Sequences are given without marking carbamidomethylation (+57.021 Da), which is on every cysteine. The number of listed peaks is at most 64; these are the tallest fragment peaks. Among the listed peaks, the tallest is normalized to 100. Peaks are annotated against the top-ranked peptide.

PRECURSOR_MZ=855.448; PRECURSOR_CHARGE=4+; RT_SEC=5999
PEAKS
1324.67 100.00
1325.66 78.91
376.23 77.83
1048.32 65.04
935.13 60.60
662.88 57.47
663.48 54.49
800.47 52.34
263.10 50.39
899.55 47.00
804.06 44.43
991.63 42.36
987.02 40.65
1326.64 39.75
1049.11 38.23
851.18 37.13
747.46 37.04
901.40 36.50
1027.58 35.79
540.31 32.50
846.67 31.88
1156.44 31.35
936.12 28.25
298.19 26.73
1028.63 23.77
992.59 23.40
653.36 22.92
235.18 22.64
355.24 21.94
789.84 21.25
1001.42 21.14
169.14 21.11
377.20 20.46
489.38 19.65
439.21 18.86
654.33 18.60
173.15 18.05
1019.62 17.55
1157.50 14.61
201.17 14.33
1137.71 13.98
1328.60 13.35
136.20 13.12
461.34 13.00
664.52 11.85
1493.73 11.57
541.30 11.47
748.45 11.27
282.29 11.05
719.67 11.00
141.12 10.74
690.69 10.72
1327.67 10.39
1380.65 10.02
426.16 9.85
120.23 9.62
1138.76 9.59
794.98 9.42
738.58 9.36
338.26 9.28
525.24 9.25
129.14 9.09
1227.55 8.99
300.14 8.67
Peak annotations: 120.23 [imm(F)] | 136.20 [imm(Y)] | 235.18 [a2] | 263.10 [b2] | 338.26 [y2] | 376.23 [b3] | 377.20 [b3 M+1] | 439.21 [y3] | 461.34 [a4] | 489.38 [b4] | 540.31 [y4] | 541.30 [y4 M+1] | 653.36 [y5] | 662.88 [y12^2] | 719.67 [y13^2] | 800.47 [y6] | 899.55 [y7] | 935.13 [b20^2] | 991.63 [b21^2] | 1027.58 [y9] | 1028.63 [y9 M+1] | 1048.32 [b22^2] | 1156.44 [y10] | 1157.50 [y10 M+1] | 1227.55 [y11] | 1324.67 [y12] | 1325.66 [y12 M+1] | 1328.60 [b12]
Plausible peptides:
* VYLLPDGREEGVGGSGGGPALLPAEGAVFLTTYR [0.99]
Mods: none
Share of listed intensity explained: 56%
Species: Mus musculus

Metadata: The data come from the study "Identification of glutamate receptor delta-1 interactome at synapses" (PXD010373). In terms of species, the sample is from Mus musculus. The sample: strain: Swiss; material: brain synaptic membrane fraction; time: postnatal day 15; extract: immunoprecipitation, on-bead tryptic digest. For digestion, trypsin was used. Spectra were acquired by HCD fragmentation; the instrument was Orbitrap Fusion Lumos. MS2 resolution: low (0.5 m/z tolerance).